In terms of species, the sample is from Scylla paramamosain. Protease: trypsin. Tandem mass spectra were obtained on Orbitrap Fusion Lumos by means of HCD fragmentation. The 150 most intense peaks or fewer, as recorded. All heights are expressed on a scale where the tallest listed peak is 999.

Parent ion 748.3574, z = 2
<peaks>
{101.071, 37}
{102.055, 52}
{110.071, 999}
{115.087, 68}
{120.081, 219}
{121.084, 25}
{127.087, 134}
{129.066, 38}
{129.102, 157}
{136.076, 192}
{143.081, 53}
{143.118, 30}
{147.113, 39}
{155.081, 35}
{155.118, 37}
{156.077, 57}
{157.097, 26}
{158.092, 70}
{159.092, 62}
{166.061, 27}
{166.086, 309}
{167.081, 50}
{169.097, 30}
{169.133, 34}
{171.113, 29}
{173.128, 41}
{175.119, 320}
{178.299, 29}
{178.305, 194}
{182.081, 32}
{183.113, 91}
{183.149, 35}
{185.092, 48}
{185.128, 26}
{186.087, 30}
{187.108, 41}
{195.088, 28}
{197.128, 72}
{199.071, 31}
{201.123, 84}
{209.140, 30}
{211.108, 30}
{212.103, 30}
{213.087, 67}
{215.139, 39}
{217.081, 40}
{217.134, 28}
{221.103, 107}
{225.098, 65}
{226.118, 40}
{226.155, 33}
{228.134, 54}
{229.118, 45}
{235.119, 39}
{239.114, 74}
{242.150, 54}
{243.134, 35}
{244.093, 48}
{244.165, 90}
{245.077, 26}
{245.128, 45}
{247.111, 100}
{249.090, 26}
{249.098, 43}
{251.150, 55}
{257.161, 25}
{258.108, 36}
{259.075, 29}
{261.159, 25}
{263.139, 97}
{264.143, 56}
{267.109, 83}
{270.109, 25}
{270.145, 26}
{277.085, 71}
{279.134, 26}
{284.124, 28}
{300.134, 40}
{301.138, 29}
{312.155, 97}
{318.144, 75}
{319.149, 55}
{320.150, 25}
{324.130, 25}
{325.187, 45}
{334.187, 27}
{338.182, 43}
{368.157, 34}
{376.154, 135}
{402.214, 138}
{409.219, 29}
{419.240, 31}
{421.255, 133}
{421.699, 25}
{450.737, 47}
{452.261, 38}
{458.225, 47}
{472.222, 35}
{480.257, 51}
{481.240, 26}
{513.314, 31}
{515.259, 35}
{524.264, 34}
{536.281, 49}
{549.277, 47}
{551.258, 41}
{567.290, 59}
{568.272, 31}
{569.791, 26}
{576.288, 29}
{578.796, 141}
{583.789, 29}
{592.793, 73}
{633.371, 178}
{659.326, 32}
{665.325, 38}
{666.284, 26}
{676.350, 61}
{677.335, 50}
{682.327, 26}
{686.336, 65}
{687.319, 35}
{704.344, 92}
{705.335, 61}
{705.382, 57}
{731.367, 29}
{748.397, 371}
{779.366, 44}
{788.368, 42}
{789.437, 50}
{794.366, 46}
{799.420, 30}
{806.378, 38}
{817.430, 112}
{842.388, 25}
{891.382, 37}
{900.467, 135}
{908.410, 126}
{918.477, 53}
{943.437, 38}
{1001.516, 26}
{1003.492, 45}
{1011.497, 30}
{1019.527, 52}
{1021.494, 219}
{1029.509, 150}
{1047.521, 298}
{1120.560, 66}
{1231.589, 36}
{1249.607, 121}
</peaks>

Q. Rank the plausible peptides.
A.
* VM[+15.9949]EVLNEEDFVR: 99%

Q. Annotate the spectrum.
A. 102.055 immonium E | 120.081 immonium F | 121.084 immonium F M+1 | 158.092 y1-NH3 | 175.119 y1 | 183.113 b2-CH4SO | 247.111 b2 | 257.161 y2-NH3 | 312.155 b3-CH4SO | 376.154 b3 | 421.255 y3 | 536.281 y4 | 665.325 y5 | 794.366 y6 | 891.382 y7-NH3 | 908.410 y7 | 1003.492 y8-H2O | 1021.494 y8 | 1120.560 y9 | 1231.589 y10-H2O | 1249.607 y10

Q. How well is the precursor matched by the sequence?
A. -1.5 ppm, based on a calculated m/z of 748.3585.

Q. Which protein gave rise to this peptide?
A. Phosphoenolpyruvate carboxykinase [GTP] (O3P69_009798, A0AAW0SLV4), residues 215 to 226; number of other genes with the same peptide: 1.

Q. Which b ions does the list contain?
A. b2 and b3.

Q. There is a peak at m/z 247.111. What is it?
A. m/z 247.111 is due to b2, that is, the first 2 residues (VM), charge 1+.